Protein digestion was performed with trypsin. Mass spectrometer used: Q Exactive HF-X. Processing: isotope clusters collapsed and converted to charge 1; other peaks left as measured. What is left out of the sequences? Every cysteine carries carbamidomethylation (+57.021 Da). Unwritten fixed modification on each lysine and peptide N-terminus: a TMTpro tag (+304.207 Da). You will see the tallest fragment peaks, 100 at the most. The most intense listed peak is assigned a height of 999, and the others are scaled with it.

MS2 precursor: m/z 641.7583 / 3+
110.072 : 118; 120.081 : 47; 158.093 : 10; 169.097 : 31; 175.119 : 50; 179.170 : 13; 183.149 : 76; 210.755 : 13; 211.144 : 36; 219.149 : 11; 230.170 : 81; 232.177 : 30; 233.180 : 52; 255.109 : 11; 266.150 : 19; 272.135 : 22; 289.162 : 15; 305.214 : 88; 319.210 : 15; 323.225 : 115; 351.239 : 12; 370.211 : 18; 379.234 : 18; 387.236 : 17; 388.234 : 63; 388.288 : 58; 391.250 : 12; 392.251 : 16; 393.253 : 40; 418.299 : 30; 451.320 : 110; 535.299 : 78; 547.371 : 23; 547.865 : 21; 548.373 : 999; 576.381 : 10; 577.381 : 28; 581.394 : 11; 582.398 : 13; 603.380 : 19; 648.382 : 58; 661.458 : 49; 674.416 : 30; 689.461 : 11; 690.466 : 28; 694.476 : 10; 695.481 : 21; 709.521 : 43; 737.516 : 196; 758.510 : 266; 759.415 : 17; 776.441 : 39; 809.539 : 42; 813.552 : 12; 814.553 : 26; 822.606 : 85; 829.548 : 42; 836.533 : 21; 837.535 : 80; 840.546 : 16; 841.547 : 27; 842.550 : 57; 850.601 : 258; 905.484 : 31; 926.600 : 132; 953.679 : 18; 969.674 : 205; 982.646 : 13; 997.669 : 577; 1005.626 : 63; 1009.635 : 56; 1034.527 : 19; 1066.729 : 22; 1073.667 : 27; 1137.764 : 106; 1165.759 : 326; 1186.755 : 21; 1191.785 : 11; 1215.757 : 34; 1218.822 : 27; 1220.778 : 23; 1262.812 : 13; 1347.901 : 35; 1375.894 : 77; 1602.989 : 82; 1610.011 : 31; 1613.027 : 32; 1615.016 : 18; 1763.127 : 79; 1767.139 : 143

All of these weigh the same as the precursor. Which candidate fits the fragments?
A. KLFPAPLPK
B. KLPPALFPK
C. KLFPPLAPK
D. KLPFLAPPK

KLFPAPLPK, choice A. Matched ions (b and y): 15 for A, 7 for B, 12 for C and 9 for D.

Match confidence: almost certain
Annotated peaks: 548.373: y2+ | 997.669: b3+ | 1165.759: b5+ | 758.510: y4+ | 850.601: b2+ | 969.674: a3+ | 737.516: b1+ | 926.600: y6+ | 451.320: y1+ | 1137.764: a5+ | 305.214: tag ion | 822.606: a2+ | 1375.894: b7+ | 183.149: int PL-CO | 661.458: y3+ | 120.081: imm F | 709.521: a1+ | 829.548: y5+ | 211.144: int PL | 1347.901: a7+ | 169.097: int PA | 1073.667: y7+ | 547.865: b4++ | 1186.755: y8+ | 266.150: int PAP | 379.234: int PAPL | 1262.812: b6+